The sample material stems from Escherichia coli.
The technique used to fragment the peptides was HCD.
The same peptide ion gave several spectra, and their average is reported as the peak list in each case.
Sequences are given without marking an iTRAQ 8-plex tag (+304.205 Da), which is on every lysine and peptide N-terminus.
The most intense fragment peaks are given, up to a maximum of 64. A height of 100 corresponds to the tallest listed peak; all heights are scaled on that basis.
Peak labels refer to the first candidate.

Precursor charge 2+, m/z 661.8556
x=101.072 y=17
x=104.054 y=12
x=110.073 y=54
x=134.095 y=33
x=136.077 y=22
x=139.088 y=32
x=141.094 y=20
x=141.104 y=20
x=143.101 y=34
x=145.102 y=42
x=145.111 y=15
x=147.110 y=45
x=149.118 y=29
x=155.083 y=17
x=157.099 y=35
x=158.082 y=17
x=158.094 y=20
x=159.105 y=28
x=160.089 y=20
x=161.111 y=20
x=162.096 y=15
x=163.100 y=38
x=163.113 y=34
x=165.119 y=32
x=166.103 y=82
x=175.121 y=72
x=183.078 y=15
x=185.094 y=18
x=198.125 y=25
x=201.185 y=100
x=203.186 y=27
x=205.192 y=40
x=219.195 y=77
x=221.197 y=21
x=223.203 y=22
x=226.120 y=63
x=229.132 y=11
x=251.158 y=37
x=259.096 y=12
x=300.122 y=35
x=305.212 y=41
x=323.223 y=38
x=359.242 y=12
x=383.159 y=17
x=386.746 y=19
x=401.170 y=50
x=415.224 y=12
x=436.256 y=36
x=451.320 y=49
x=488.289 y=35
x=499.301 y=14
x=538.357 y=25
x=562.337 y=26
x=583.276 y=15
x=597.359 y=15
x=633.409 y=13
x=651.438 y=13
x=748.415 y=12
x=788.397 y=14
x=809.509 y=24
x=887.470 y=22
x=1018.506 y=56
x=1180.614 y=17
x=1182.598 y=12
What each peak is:
y1	175.121
y3	359.242
y4	488.289
y7	788.397
y8	887.470
b1	436.256
y1-NH3	158.094
y2-NH3	229.132
imm. M	104.054
intact tag	305.212
ID: MVNADELAR - fairly high, 90%
Formula: C48[13C]7H95N16[15N]O18S | Calculated monoisotopic mass: 1321.6967 Da | Share of listed intensity explained: 15% | Backbone bonds with an ion: 5 of 8 | Protein match: 2-oxoadipate dioxygenase/decarboxylase (ydcJ, P76097) | Location: 54-62